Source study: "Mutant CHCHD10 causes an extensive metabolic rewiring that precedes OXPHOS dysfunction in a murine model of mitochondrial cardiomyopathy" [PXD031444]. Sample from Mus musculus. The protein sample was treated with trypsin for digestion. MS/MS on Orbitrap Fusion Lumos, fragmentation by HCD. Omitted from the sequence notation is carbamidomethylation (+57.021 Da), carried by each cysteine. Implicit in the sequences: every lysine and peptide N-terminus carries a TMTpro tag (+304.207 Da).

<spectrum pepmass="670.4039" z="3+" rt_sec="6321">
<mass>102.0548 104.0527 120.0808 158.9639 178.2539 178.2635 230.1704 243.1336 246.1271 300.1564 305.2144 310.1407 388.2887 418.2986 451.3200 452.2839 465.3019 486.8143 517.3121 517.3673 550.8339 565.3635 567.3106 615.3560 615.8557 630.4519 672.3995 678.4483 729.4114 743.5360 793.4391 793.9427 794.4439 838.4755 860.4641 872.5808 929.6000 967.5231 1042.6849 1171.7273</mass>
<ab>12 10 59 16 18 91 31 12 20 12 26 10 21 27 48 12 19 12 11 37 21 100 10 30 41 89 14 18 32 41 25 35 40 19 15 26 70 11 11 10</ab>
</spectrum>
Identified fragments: y1 at 451.3200; y2 at 565.3635; y3 at 678.4483; y4 at 838.4755; y5 at 967.5231; b1 at 418.2986; b2 at 517.3673; b3 at 630.4519; b4 at 743.5360; b5 at 872.5808; b6 at 929.6000; b7 at 1042.6849; b8 at 1171.7273; int(LE) at 243.1336; int(LEG) at 300.1564; E immonium at 102.0548; cleaved tag at 305.2144
Potential peptides:
* LVLLEGLECINK (99%)
PTMs: only the fixed ones
Molecular formula: C78[13C]14H159N17[15N]4O25S
Calculated monoisotopic mass: 2008.1888 Da
Intensity explained: 49%
Cleavages seen: 11 of 11
Source protein: Interferon-activable protein 205-A (Ifi205a, Q8CGE8)
Species: Mus musculus